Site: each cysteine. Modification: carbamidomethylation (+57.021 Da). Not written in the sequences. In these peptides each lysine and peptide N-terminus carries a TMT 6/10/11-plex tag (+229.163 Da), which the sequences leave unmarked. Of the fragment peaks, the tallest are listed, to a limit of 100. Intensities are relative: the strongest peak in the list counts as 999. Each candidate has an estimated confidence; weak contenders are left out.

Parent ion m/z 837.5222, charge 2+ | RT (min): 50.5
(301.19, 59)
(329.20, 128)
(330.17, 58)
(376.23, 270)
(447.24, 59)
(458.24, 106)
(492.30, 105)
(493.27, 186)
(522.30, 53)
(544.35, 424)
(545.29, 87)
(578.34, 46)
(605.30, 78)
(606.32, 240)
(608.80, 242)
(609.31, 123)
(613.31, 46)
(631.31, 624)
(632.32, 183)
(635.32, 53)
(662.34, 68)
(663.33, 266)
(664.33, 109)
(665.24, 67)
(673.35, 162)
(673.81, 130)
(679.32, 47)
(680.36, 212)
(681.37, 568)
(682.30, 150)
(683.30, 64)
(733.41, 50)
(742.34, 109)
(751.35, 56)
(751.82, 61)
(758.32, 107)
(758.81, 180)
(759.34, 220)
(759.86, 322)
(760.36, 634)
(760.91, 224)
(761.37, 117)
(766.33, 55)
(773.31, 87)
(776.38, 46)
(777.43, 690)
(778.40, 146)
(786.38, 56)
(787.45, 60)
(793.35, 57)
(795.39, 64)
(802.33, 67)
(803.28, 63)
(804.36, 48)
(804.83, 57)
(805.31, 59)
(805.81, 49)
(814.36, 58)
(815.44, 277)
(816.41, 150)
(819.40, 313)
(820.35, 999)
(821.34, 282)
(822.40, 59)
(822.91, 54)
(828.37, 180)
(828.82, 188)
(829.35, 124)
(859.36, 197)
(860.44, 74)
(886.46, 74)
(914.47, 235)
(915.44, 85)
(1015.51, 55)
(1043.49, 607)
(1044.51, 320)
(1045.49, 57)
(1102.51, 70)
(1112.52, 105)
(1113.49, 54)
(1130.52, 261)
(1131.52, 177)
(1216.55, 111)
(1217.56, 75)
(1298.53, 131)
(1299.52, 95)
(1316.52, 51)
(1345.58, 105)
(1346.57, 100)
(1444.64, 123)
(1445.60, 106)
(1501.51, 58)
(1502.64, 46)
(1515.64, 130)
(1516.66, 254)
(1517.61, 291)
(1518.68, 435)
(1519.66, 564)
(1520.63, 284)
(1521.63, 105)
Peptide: VEKVESPAK, probability 99%
Modified residues: only the fixed ones
Elemental formula: C67[13C]12H135N14[15N]3O21
Calculated mass: 1673.0332 Da
Backbone bonds with an ion: 8 of 8
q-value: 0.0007
Observed mass: 1673.030 Da
Residues whose order the peaks leave open: none
Interpreted peaks:
301.19 a1
329.20 b1
376.23 y1
447.24 y2
458.24 b2
544.35 y3
545.29 y3 isotope
608.80 y7(2+)
613.31 y4-H2O
631.31 y4
632.32 y4 isotope
673.35 y8(2+)
742.34 y5-H2O
760.36 y5
787.45 a3
815.44 b3
816.41 b3 isotope
828.37 p-H2O(2+)
859.36 y6
860.44 y6 isotope
886.46 a4
914.47 b4
915.44 b4 isotope
1015.51 a5
1043.49 b5
1044.51 b5 isotope
1102.51 a6
1112.52 b6-H2O
1130.52 b6
1131.52 b6 isotope
1216.55 y7
1217.56 y7 isotope
1298.53 b8
1299.52 b8 isotope
1345.58 y8
1346.57 y8 isotope

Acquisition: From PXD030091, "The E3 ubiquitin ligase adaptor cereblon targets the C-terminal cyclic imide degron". The study's record names Homo sapiens and Bos taurus. Conditions of this sample: strain: MM.1S; material: cells. The protease here was trypsin. Setup: Orbitrap Fusion Lumos, CID. The fragment scans are low resolution (about ±0.5 m/z).